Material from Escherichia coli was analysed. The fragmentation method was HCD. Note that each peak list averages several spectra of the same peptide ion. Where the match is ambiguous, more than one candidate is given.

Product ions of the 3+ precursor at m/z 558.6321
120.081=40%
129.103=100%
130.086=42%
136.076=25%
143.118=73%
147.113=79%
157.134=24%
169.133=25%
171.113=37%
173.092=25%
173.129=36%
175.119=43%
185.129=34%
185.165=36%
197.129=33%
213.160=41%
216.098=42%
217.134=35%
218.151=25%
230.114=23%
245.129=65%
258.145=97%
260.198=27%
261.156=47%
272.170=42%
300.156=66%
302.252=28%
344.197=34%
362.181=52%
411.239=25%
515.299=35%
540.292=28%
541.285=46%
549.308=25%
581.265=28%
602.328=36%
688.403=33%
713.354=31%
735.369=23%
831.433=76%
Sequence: NTNSLSLITQNNINK (90%)
Formula: C69H120N22O26
Explained intensity: 25%
Taxon: Escherichia coli
Order not fixed by the main ion series: N1-T2, N3-I8, T9-Q10, N11-I13
Explained peaks:
147.113: y1
261.156: y2
602.328: y5
831.433: y7
216.098: b2
129.103: y1-H2O
130.086: y1-NH3